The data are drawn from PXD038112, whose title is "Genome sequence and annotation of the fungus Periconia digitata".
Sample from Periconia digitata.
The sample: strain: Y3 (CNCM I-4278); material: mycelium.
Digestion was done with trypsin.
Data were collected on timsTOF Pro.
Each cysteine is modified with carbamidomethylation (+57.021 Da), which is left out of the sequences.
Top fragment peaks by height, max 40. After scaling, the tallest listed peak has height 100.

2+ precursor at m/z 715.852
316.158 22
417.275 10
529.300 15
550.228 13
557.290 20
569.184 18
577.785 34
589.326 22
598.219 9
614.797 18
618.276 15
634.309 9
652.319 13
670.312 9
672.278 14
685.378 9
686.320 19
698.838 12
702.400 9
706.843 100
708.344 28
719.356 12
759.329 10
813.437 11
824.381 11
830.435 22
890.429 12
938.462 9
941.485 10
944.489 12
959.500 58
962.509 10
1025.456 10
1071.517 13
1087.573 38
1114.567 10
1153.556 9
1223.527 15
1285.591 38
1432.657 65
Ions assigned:
589.326: y5
702.400: y6
959.500: y8
1087.573: y9
685.378: y6-NH3
813.437: y7-NH3
941.485: y8-H2O
824.381: b8-H2O
938.462: b9-NH3
706.843: parent-H2O^2
Peptide call: GANTQEQLLEAEK (90%)
Modifications: none
Molecular formula: C59H99N17O24
Monoisotopic mass: 1429.7049 Da
Share of listed intensity explained: 35%
Bond coverage: 4 of 12
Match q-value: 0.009
Species: Periconia digitata
Observed mass: 1429.689 Da
Residues whose order the peaks leave open: G1-T4, E6-Q7, L9-K13